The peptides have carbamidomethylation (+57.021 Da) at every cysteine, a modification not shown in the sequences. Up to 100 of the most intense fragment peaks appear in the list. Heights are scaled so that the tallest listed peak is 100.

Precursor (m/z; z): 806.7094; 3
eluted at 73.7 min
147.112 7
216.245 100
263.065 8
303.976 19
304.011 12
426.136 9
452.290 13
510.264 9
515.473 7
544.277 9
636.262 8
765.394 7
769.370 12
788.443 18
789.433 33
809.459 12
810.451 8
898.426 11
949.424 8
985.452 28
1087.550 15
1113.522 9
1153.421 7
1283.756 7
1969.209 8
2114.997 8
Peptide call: IPLQPPYYDM[Oxidation]AQSESTAFTDK
Match confidence: 90%
Molecular formula: C108H160N24O37S | Bonds covered: 9 of 20 | Observed mass: 2417.106 Da | Order not shown by the fragments: I1-Q4, P5-Y7, Y8-D9, M10-A11, S15-A17, F18-D20
Fragment assignments: 147.112 (y1) | 426.136 (internal YDM[Oxidation]) | 452.290 (b4) | 510.264 (y4) | 769.370 (y7) | 809.459 (b7) | 898.426 (y8) | 985.452 (y9) | 1087.550 (b9) | 1113.522 (y10)

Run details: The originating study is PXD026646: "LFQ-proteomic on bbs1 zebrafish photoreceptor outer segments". The biological material was derived from Danio rerio. The sample: material: photoreceptor outer segments (retina); genotype: wild type sibling; time: adult, 5 months; extract: sucrose gradient enriched outer segments. The digest was prepared with trypsin. The mass spectrometer used was Q Exactive HF, with HCD as the fragmentation method.